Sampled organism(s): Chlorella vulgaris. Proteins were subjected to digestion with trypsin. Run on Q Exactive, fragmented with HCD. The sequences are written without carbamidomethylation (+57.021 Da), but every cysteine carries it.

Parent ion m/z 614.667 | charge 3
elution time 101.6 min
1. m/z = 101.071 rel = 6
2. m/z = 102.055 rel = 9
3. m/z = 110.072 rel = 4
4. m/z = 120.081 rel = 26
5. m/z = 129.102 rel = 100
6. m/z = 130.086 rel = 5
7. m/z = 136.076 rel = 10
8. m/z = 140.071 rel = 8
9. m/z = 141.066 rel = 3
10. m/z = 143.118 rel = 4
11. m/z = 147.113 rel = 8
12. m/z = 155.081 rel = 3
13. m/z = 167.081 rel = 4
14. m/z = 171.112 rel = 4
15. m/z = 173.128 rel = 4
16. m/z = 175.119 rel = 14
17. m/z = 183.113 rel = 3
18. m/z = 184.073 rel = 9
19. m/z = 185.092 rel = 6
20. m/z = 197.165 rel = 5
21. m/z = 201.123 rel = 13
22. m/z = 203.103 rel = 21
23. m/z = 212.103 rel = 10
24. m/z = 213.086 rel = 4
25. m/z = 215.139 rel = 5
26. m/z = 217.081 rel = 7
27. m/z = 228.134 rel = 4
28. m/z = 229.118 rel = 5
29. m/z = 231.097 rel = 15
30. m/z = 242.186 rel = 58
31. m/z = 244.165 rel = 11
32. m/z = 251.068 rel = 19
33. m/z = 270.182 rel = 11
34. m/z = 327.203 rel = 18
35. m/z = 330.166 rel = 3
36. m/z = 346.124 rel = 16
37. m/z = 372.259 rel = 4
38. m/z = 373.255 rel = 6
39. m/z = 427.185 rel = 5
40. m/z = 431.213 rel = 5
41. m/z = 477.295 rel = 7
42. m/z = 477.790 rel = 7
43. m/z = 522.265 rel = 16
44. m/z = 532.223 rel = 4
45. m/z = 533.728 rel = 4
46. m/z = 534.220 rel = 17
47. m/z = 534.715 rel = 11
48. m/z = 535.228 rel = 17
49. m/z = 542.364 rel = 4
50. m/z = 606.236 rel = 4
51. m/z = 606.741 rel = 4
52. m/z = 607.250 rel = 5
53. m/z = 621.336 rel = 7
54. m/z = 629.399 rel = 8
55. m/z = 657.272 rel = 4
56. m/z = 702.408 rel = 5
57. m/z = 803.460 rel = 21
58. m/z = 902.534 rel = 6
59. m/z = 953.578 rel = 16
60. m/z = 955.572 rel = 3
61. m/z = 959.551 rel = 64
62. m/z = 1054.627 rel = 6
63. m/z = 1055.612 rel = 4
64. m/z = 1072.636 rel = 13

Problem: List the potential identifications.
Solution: TEDLSEITPNLSGLKPK [confident]

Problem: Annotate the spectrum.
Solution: y1-H2O (129.10) | a2 (203.10) | y9 (953.58) | b3 (346.12) | b2 (231.10) | y2 (244.17) | imm(E) (102.06) | y6 (629.40) | y1 (147.11) | y9^2 (477.30) | y10 (1054.63) | y1-NH3 (130.09) | b2-H2O (213.09) | y5 (542.36) | b6-H2O (657.27) | y3 (372.26)